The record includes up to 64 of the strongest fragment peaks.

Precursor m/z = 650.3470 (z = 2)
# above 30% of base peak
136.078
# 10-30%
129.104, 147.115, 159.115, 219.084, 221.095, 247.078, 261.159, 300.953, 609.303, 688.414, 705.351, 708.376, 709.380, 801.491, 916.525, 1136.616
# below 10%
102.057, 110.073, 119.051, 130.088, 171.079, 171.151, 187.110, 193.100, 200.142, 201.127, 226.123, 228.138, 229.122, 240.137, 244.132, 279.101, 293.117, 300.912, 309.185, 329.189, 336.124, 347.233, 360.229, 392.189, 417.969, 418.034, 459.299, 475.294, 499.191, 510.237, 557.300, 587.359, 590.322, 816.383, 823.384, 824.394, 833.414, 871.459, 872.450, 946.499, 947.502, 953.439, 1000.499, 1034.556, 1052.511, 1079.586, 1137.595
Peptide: YGYDLTQVVNK
Estimated confidence: 90%
Chemical formula: C59H90N14O19; Intensity explained: 55%; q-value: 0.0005; Order taken from the database: none
Annotated peaks: y1 (147.115) | y2 (261.159) | y3 (360.229) | y4 (459.299) | y5 (587.359) | y6 (688.414) | y7 (801.491) | y8 (916.525) | y9 (1079.586) | y10 (1136.616) | b2 (221.095) | b4 (499.191) | y1-18 (129.104) | y1-17 (130.088) | y2-17 (244.132) | b7-18 (823.384) | a2 (193.100) | int QV-28 (200.142) | int DL-28 (201.127) | int QV (228.138) | int DL (229.122) | int YD (279.101) | int TQV (329.189) | int GYD (336.124) | int YDL (392.189) | immonium Y (136.078)

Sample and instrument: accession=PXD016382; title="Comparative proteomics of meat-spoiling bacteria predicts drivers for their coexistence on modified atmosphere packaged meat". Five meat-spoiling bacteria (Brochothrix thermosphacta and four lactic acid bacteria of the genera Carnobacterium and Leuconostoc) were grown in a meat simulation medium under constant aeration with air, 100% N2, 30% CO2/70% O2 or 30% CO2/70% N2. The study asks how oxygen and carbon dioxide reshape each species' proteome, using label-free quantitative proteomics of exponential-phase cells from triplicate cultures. The sample: material: bacterial cells; medium: meat simulation medium; time: exponential growth phase. Enzyme used for proteolysis: trypsin. Spectra were acquired by HCD fragmentation; the instrument was Q Exactive HF-X.